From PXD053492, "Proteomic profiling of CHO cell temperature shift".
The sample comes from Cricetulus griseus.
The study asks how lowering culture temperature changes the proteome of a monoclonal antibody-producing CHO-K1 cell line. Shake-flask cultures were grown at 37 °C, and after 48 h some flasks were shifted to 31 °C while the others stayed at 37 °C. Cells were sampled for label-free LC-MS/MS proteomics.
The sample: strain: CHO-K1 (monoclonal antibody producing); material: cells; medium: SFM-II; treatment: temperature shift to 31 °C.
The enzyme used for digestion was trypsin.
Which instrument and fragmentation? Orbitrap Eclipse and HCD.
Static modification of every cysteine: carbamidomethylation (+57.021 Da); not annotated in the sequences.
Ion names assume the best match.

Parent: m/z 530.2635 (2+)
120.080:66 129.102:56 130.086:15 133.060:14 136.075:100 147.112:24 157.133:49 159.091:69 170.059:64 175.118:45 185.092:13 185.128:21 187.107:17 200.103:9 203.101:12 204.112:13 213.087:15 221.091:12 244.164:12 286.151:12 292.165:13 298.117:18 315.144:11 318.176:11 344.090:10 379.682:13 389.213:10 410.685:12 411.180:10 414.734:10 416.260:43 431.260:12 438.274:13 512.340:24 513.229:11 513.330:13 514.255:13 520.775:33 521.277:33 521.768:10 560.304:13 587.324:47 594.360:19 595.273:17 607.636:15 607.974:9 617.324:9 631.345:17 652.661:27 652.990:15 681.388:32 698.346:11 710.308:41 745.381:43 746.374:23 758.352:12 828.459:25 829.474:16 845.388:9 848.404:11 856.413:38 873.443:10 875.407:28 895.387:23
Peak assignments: 159.091: Imm-W | 129.102: y_1-H2O | 745.381: y_7 | 856.413: y_8-NH3 | 147.112: y_1 | 298.117: b_2-NH3 | 187.107: y_2-NH3 | 631.345: y_6 | 130.086: y_1-NH3 | 560.304: y_5 | 431.260: y_4 | 318.176: y_3 | 315.144: b_2 | 873.443: y_8 | 411.180: b_3-H2O
Peptide: WQNAELNGK 0.99
Elemental formula: C46H70N14O15; Calculated mass: 1058.5145 Da; Precursor error: -1.9 ppm; Explained intensity: 25%; Bonds covered: 7 of 8; Precursor neutral mass: 1058.512 Da; Order not fixed by the main ion series: N7-G8